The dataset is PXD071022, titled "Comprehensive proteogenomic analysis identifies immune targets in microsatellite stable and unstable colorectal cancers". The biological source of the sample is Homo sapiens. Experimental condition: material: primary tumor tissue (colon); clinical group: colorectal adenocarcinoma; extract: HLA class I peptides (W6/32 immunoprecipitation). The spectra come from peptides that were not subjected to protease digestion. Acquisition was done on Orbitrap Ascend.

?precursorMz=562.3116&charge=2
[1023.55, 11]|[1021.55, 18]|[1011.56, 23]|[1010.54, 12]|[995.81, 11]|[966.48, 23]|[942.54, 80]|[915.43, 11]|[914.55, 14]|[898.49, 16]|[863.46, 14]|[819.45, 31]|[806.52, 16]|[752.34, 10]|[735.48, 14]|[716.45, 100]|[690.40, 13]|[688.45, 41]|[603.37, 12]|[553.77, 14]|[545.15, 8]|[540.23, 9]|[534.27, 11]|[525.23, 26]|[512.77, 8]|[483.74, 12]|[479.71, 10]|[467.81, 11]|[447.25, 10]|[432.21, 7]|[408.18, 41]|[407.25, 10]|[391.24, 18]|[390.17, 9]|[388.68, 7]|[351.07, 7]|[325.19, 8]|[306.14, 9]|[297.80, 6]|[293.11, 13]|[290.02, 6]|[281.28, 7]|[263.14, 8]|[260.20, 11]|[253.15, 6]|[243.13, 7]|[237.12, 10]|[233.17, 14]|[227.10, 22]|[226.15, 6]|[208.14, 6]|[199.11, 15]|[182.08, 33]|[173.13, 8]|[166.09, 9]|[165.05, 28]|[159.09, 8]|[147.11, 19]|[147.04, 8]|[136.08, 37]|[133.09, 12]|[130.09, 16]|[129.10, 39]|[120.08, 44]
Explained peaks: y1 (182.08); y3 (408.18); y7 (863.46); y8 (1010.54); b5 (603.37); b6 (716.45); b7^2 (407.25); b8 (942.54); y2-H2O (293.11); y3-H2O (390.17); a2 (233.17); a6 (688.45); immonium F (120.08); immonium Y (136.08)
ID: LFSRVIPEY
Assignment confidence: 0.99
Alternative assignments: none
Mods: none | Monoisotopic mass: 1122.6073 Da | Taxon: Homo sapiens
Looks chimeric with: GTM(ox)EWIMIK, 2+, precursor 562.78. Ions: y1 (147.11); y2 (260.20); y3 (391.24); y5 (690.40); y6 (819.45); y7 (966.48)